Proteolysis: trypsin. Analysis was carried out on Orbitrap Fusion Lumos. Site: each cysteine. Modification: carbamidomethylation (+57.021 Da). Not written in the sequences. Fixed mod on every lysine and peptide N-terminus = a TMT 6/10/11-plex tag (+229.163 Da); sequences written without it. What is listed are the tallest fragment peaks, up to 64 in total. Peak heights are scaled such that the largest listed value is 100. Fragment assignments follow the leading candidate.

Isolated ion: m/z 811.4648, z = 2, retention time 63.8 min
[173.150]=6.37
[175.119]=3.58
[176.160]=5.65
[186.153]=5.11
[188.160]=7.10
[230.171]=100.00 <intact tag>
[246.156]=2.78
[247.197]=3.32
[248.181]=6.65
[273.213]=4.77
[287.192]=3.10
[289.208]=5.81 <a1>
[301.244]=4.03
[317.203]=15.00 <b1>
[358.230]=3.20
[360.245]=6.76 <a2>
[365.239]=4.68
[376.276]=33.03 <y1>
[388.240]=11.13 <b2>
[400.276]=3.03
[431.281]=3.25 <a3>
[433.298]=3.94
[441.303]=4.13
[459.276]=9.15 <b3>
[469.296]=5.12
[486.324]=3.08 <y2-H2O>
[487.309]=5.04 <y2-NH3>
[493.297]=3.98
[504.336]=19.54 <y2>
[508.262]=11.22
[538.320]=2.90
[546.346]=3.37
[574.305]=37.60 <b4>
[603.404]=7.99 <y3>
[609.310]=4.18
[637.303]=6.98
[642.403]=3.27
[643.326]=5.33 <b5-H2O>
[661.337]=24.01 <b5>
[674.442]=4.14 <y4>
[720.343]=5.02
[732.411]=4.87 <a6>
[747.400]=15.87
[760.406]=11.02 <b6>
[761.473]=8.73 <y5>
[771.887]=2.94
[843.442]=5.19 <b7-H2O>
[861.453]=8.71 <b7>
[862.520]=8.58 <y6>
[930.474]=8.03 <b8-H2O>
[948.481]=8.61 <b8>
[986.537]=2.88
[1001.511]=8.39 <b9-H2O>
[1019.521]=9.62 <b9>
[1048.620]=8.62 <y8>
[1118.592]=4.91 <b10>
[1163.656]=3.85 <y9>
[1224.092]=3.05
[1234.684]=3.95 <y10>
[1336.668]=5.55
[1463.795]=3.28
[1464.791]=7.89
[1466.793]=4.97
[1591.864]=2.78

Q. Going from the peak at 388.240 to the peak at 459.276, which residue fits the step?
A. The peaks are 71.036 apart, matching alanine (A) with residue mass 71.037.

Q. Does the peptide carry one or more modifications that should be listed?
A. Negative.

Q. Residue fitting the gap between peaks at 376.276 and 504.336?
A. Taking the difference yields 128.060, in agreement with glutamine (Q), residue mass 128.059.

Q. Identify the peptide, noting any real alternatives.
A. SAADSVTSAVQK
ID confidence: 99%

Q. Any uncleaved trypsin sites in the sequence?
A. No missed sites.

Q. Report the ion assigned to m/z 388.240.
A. For m/z 388.240, the assignment is b2: the first 2 residues (SA), charge 1+.

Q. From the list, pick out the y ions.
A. y1, y2, y3, y4, y5, y6, y8, y9 and y10.

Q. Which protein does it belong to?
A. Syntaxin-binding protein 6 (Stxbp6, Q8R3T5), residues 157 to 168.